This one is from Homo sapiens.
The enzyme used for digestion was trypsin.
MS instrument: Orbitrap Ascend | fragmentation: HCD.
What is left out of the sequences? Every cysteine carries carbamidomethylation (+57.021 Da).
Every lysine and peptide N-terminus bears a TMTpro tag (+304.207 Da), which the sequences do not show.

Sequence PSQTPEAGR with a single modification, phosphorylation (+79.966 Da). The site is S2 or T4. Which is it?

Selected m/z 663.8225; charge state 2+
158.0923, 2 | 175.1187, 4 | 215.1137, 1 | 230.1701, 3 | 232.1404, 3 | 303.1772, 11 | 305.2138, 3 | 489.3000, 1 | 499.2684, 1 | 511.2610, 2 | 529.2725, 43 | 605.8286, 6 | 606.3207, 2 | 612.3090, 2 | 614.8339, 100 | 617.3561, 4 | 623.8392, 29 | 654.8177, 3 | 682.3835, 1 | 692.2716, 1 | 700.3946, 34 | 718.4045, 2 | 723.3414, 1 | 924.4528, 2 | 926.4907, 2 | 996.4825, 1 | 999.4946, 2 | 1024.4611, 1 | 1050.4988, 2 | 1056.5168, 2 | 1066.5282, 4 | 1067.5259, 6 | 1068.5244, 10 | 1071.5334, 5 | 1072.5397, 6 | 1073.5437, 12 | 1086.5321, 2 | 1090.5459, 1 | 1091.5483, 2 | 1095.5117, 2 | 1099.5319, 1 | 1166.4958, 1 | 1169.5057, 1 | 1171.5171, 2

So it is T4: PSQT(+79.97)PEAGR. With the modification on T4 there is a fit to b2 at 489.3000 and b3 at 617.3561; with it on S2 there is not.

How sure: 0.99
Peak assignments: y1-NH3 (158.0923) | y1 (175.1187) | y2-NH3 (215.1137) | y2 (232.1404) | y3 (303.1772) | cleaved tag (305.2138) | b2 (489.3000) | y5-H2O (511.2610) | y5 (529.2725) | y6-H3PO4 (612.3090) | p-H3PO4++ (614.8339) | b3 (617.3561) | p-H2O++ (654.8177) | y6-H2O (692.2716) | b4-H3PO4 (700.3946) | b6-H3PO4 (926.4907) | b6 (1024.4611) | b7 (1095.5117)